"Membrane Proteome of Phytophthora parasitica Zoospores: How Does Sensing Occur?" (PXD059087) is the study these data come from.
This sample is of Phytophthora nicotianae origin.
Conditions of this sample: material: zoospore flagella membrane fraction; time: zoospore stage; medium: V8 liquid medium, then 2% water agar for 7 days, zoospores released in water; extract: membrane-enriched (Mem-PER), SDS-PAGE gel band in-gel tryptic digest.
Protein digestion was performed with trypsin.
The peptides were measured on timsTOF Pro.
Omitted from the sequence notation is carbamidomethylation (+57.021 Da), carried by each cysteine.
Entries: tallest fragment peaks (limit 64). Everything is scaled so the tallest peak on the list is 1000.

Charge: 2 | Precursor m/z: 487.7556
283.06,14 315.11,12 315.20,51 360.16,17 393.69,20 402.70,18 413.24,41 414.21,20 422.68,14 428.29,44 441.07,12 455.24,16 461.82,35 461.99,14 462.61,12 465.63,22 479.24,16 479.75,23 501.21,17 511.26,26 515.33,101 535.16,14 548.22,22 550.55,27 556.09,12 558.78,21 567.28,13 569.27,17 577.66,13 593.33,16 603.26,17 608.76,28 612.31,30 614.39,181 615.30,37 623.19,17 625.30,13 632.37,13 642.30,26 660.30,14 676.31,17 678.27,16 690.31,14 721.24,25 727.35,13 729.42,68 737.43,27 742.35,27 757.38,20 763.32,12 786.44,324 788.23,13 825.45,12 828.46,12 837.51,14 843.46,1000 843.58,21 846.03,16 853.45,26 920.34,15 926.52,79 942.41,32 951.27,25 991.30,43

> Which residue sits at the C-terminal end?
K, lysine.

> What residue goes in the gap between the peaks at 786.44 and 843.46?
Between the peaks lies a gap of 57.02, matching glycine (G), for which the residue mass is 57.02.

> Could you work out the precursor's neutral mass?
Mass (neutral) 973.497 Da, computed as (m/z − 1.00728) × 2.

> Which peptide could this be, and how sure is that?
* MGGDVSLPAK - 99%

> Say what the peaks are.
843.46: y9 | 786.44: y8 | 614.39: y6 | 515.33: y5 | 729.42: y7 | 315.20: y3 | 428.29: y4 | 642.30: b7-18 | 479.24: parent-17^2+ | 825.45: y9-18

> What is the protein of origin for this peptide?
Peptidase M28 domain-containing protein (L917_07567, W2LAI8), residues 256 to 265; number of other genes with the same peptide: 4.

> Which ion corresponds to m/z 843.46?
The ion y9 accounts for m/z 843.46: the last 9 residues (GGDVSLPAK), charge 1+.

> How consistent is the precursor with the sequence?
The calculated m/z comes out at 487.7524, for an error of +6.5 ppm.

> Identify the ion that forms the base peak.
mz=843.46; ion=y9; description=the last 9 residues (GGDVSLPAK), charge 1+